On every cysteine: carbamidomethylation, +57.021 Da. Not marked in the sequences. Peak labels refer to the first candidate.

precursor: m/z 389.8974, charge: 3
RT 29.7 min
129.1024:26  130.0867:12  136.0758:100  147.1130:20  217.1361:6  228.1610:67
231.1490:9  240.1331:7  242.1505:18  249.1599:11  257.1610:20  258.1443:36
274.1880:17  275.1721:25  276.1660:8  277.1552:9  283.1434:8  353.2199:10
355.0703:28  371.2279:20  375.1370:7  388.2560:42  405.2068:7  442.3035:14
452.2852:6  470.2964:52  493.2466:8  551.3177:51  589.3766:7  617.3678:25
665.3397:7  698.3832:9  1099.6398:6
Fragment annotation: 147.1130 [y1], 275.1721 [y2], 388.2560 [y3], 551.3177 [y4], 276.1660 [y4²⁺], 698.3832 [y5], 371.2279 [b3], 470.2964 [b4], 617.3678 [b5], 129.1024 [y1-H2O], 130.0867 [y1-NH3], 257.1610 [y2-H2O], 258.1443 [y2-NH3], 353.2199 [b3-H2O], 452.2852 [b4-H2O], 442.3035 [a4], 242.1505 [internal-IQ], 249.1599 [internal-YI-CO], 277.1552 [internal-YI], 136.0758 [Imm-Y]
What it could be:
1. KLEVFYIQK	confident
Modifications: none
Chemical formula: C57H90N12O14
Calculated mass: 1166.6699 Da
Precursor mass error: +0.4 ppm
Intensity explained: 74%
Cleavages seen: 6 of 8
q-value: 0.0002
Species: Equus caballus
Measured neutral mass: 1166.670 Da
Stretches of unproven order: K1-E3

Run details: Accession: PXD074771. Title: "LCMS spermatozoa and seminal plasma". The biological source of the sample is Equus caballus. For digestion, trypsin was used. Acquisition: HCD on Q Exactive HF.